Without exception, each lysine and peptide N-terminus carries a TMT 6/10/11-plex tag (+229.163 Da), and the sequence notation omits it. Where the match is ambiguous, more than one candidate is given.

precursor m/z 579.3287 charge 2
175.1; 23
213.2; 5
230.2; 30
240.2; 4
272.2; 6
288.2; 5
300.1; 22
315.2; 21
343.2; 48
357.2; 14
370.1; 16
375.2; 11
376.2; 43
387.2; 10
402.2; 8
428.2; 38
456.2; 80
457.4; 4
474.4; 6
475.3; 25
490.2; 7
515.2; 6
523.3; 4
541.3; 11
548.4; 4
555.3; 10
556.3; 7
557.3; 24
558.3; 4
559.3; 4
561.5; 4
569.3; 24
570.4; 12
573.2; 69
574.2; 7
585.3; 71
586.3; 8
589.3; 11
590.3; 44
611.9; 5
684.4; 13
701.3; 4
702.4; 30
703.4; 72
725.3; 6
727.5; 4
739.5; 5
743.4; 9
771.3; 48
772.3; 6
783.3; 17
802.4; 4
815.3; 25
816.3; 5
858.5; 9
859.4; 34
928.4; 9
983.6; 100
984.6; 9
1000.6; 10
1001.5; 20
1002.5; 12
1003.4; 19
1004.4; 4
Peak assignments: y1 +R at 175.1, y3 +PD at 387.2, y4 +W at 573.2, y5 +E at 702.4, y6 +L at 815.3, b1 +L at 343.2, b2 +L at 456.2, b3 +E at 585.3, b4 +W at 771.3, y2-H2O at 272.2, y3-NH3 at 370.1, y4-H2O at 555.3, a1 at 315.2, a2 at 428.2, a3 at 557.3, a4 at 743.4, y4 M+1 at 574.2, b3 M+1 at 586.3, b4 M+1 at 772.3, y6 M+1 at 816.3
Putative peptide: LLEWPDR
Probability correct: 95%
Could also be: nothing close
Modifications: only the fixed ones
Mass error: -1.3 ppm
From protein: Protein FAM193B (FAM193B, Q96PV7)
Organism: Homo sapiens
Neutral mass: 1156.643 Da
Stretches of unproven order: P5-D6

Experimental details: Source organism: Homo sapiens. The study maps the proximity interactomes of the five C9orf72 dipeptide repeat proteins (polyGA, polyGR, polyPR, polyPA, polyGP; 125 repeats) fused to BioID2 and overexpressed in HEK293T cells, compared with BioID2 alone. Biotinylated proteins were pulled down with streptavidin and quantified in triplicate by TMT multiplexing, and the polyGA–VCP interaction was followed up. The sample: strain: HEK293T; material: cells; extract: streptavidin pull-down of biotinylated proteins; mixed conditions: BioID2 alone, BioID2-polyGP, -polyGA, -polyPA, -polyGR, -polyPR, pools. Digestion enzyme: trypsin. Fragmentation: CID; instrument: Orbitrap Fusion Lumos. Fragment tolerance: 0.5 m/z.